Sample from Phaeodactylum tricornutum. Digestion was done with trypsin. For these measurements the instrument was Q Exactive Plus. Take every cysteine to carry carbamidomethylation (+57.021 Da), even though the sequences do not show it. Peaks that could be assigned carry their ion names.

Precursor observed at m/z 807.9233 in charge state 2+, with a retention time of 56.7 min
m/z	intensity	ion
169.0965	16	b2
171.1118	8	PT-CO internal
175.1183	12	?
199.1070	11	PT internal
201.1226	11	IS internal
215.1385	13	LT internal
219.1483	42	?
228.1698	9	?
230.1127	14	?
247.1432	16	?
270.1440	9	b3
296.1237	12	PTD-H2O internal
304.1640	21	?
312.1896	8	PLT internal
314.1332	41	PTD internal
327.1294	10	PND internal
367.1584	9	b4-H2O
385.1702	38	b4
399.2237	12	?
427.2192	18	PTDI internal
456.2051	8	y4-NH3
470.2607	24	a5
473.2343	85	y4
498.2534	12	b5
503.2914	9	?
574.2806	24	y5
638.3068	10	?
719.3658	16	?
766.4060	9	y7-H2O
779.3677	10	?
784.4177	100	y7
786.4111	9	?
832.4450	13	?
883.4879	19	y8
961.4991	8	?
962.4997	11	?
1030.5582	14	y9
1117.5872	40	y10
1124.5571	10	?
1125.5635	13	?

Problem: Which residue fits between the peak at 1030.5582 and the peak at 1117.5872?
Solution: The distance between the peaks is 87.0290, which fits the residue mass of serine (S), 87.0320.

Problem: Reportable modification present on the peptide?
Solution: No reportable modification.

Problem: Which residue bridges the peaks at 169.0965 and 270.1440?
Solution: Taking the difference yields 101.0475, in agreement with threonine (T), residue mass 101.0477.

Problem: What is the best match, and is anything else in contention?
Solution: APTDISFVPLTPNDK
Match confidence: confident, 99%
Probably mixed in: FVGLMFDEDNQYELSEERAK, 3+, precursor 807.37. Ions: b2 247.1432, b3 304.1640, y4 503.2914, y6 719.3658, y7 832.4450, y9 1124.5571